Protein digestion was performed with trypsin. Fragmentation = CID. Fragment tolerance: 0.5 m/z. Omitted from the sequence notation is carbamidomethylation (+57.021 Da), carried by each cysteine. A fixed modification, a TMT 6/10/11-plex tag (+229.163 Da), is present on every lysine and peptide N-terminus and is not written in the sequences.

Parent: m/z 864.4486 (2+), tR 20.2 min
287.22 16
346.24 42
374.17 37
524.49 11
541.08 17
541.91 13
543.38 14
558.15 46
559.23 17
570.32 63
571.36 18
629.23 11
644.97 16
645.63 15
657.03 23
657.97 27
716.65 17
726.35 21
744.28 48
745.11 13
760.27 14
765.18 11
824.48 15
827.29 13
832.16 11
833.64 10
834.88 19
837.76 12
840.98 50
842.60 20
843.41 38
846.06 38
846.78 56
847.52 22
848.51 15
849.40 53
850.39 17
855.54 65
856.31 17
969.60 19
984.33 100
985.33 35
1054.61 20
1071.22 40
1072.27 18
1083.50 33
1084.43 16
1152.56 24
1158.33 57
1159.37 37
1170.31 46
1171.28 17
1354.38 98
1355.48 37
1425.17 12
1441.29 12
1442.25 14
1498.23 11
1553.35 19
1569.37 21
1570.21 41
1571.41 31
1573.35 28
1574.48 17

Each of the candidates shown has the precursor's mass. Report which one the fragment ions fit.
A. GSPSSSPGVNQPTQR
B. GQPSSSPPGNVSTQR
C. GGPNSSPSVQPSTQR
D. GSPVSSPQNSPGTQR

It's D: GSPVSSPQNSPGTQR. Count of matched b and y ions: 13 for A, 4 for B, 5 for C and 18 for D.

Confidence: 99%
Peak assignments: {"b1": 287.22, "a2": 346.24, "b2": 374.17, "y5-NH3": 541.08, "y5": 558.15, "y5 13C": 559.23, "b4": 570.32, "b4 13C": 571.36, "a5 or y12 2+": 629.23, "y6": 644.97, "b5": 657.03, "b6-H2O": 726.35, "b6": 744.28, "b6 13C": 745.11, "p-H2O 2+": 855.54, "b8": 969.60, "y9": 984.33, "y9 13C": 985.33, "y10": 1071.22, "y10 13C": 1072.27, "b9": 1083.50, "b9 13C": 1084.43, "b10-H2O": 1152.56, "y11": 1158.33, "y11 13C": 1159.37, "b10": 1170.31, "b10 13C": 1171.28, "y13": 1354.38, "y13 13C": 1355.48}